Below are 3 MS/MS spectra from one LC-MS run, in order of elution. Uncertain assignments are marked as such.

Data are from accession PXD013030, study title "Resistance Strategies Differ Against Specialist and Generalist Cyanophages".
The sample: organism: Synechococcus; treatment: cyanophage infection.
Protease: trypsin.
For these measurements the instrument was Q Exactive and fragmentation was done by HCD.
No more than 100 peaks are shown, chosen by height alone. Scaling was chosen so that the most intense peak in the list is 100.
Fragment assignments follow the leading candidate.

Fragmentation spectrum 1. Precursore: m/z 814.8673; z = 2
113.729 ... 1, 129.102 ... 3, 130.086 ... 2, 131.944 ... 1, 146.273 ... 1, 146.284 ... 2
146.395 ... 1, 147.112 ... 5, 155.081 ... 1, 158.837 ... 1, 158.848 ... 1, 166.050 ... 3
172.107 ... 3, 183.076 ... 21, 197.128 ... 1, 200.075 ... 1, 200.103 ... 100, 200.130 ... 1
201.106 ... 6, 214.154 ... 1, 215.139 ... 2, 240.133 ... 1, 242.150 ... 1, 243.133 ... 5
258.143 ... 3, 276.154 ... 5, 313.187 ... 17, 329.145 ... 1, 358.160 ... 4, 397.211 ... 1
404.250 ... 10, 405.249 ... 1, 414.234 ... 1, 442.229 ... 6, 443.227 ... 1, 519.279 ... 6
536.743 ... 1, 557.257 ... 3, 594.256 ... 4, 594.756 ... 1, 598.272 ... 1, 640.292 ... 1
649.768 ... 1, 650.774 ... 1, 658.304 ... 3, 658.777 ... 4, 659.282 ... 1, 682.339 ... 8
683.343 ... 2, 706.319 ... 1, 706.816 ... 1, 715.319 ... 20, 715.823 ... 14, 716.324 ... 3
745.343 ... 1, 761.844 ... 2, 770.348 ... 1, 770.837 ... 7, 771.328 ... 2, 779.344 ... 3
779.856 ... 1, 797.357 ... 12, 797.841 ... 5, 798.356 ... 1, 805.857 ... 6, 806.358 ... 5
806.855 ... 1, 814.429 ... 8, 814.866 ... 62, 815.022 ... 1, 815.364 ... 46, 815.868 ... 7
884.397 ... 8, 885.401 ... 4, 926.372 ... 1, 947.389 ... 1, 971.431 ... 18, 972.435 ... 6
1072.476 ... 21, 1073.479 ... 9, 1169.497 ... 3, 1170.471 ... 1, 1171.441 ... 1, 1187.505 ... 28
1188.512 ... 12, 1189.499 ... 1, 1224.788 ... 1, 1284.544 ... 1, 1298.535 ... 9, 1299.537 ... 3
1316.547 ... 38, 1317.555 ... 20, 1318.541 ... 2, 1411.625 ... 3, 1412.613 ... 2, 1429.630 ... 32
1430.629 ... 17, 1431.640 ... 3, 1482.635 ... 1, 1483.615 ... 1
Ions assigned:
129.102  y1-H2O
130.086  y1-NH3
147.112  y1
258.143  y2-H2O
276.154  y2
404.250  y3
405.249  y3 isotope
519.279  y4
536.743  y9++
557.257  b4
640.292  b5-H2O
658.304  b5
682.339  y5
683.343  y5 isotope
805.857  p-H2O++
806.358  p-H2O++ isotope
806.855  p-H2O++ 2nd isotope
814.866  p++
815.364  p++ isotope
815.868  p++ 2nd isotope
947.389  b8
971.431  y8
972.435  y8 isotope
1072.476  y9
1073.479  y9 isotope
1482.635  b12
What it could be:
- (cam)-QIEETDSSYDKEK | 0.70

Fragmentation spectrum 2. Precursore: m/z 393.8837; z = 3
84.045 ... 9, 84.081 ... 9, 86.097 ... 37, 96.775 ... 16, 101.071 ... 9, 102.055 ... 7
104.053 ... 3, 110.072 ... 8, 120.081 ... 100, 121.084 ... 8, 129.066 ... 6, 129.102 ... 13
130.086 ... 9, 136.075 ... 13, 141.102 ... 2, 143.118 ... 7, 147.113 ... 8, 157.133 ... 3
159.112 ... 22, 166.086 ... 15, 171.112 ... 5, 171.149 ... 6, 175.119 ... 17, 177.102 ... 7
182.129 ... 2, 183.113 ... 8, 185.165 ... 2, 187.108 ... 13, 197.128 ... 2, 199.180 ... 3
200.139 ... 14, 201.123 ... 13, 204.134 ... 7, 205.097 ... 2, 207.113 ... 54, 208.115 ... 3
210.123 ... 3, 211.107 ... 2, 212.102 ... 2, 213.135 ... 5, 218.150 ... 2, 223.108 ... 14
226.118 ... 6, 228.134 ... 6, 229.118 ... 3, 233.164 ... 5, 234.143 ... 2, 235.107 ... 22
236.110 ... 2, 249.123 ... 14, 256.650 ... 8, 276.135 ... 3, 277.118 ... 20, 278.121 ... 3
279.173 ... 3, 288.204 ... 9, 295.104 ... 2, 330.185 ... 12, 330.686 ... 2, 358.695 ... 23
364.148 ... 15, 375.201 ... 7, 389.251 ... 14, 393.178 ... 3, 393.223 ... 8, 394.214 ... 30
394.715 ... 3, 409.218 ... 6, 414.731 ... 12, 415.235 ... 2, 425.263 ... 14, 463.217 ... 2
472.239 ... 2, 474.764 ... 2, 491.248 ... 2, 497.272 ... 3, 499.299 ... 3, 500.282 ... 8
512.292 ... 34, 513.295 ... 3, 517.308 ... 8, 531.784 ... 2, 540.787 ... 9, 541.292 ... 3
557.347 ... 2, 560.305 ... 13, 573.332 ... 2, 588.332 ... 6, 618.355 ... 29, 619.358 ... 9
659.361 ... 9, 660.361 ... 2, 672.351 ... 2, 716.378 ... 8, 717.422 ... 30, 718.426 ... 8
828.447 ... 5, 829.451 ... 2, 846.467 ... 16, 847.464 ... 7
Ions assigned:
84.045  E-H2O immonium
84.081  K-NH3 immonium
101.071  Q immonium
102.055  E immonium
120.081  F immonium
121.084  F immonium isotope
129.102  y1-H2O
130.086  y1-NH3
147.113  y1
159.112  a2
187.108  b2
364.148  int(SFE)
389.251  y3
414.731  y7-H2O++
415.235  y7-H2O++ isotope
463.217  b4
497.272  y8++
499.299  y4-H2O
500.282  y4-NH3
517.308  y4
531.784  y9-H2O++
540.787  y9++
541.292  y9++ isotope
618.355  y5
619.358  y5 isotope
717.422  y6
718.426  y6 isotope
828.447  y7-H2O
829.451  y7-H2O isotope
846.467  y7
847.464  y7 isotope
What it could be:
- VSFEVTQGK(cam)K | 0.75

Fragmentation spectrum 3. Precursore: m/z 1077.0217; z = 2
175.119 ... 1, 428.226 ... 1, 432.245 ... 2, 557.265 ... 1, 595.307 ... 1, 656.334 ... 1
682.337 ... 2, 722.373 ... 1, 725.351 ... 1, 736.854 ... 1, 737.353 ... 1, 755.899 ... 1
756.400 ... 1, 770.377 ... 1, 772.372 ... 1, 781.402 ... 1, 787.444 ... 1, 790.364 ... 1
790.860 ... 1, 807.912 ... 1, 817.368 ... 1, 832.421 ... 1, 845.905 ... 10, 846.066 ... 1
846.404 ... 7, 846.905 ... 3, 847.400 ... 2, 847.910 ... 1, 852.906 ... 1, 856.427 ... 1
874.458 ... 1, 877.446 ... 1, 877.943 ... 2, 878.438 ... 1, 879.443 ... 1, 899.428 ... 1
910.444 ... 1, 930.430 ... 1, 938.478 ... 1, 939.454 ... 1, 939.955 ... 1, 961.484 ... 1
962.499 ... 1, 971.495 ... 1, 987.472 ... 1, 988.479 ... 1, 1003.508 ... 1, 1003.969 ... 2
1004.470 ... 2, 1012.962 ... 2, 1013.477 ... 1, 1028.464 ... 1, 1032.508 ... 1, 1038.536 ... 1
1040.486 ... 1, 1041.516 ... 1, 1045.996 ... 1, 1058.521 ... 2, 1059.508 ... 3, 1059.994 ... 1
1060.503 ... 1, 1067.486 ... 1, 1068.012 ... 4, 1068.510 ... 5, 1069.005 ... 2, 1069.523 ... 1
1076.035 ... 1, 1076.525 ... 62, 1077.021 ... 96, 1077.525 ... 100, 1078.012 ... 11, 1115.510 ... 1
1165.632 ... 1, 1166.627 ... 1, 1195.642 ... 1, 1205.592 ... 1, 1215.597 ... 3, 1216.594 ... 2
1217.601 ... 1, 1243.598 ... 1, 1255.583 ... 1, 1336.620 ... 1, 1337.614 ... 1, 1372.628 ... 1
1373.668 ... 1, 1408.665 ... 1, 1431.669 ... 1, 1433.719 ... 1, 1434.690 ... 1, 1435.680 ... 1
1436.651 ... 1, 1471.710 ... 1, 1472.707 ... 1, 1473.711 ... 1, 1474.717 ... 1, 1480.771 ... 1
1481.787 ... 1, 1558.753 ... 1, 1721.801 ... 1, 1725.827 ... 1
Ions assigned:
428.226  b3
432.245  y4
557.265  b4
595.307  y5
656.334  b5
682.337  y6
770.377  b6
781.402  y7
790.364  y14-NH3++
790.860  y14-NH3++ isotope
852.906  b14-NH3++
899.428  b7
910.444  y8
930.430  b16-H2O++
939.454  b16++
939.955  b16++ isotope
1003.969  b17++
1004.470  b17++ isotope
1028.464  b8
1038.536  y9
1068.012  p-H2O++
1068.510  p-H2O++ isotope
1069.005  p-H2O++ 2nd isotope
1077.021  p++
1077.525  p++ isotope
1115.510  b9
1215.597  a10
1216.594  a10 isotope
1217.601  a10 2nd isotope
1243.598  b10
1372.628  b11
1471.710  b12
1472.707  b12 isotope
1473.711  b12 2nd isotope
1474.717  b12 3rd isotope
1558.753  b13
1721.801  b14
1725.827  y15
What it could be:
- (cam)-RVDEVNEESKEVSYGVEK | 0.45
- RVD(cam)EVNEESKEVSYGVEK | 0.20